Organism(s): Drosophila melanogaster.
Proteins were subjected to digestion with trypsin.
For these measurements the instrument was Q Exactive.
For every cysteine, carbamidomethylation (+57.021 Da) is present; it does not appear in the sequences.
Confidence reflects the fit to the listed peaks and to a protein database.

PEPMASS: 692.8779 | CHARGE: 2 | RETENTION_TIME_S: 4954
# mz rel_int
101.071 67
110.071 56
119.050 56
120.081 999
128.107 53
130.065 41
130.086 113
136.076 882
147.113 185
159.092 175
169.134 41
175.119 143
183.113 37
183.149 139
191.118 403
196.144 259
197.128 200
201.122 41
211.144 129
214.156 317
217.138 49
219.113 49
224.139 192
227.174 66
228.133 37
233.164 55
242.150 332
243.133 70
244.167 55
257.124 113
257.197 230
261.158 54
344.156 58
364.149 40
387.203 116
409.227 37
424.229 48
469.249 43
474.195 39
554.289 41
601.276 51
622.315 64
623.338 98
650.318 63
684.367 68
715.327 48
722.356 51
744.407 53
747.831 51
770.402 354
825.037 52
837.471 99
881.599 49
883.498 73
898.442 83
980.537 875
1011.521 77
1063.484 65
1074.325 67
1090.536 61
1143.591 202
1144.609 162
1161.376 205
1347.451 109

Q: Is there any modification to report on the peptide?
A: No, there is none to report.

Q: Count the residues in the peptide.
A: Length: 11 residues.

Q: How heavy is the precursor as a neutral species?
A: 1383.741 Da, i.e. (m/z − 1.00728) × 2.

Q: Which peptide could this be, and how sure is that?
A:
1. QIYPLFYEALK, probability 99%

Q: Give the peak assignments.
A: 101.071 = a1, 120.081 = imm. F, 130.086 = y1-NH3, 136.076 = imm. Y, 147.113 = y1, 183.149 = internal-PL-CO, 211.144 = internal-PL, 214.156 = a2, 224.139 = b2-H2O, 233.164 = internal-LF-CO, 242.150 = b2, 261.158 = internal-LF, 364.149 = internal-YEA, 387.203 = b3-H2O, 623.338 = y5, 650.318 = internal-PLFYE, 684.367 = precursor-NH3 2+, 744.407 = b6-H2O, 770.402 = y6, 883.498 = y7, 980.537 = y8, 1143.591 = y9

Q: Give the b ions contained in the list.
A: b2.

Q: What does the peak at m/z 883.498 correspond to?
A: mz=883.498; ion=y7; description=the last 7 residues (LFYEALK), charge 1+

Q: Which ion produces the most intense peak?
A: The signal at m/z 120.081 is annotated imm. F: the immonium ion of phenylalanine.

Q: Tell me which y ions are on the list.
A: y1, y5, y6, y7, y8 and y9.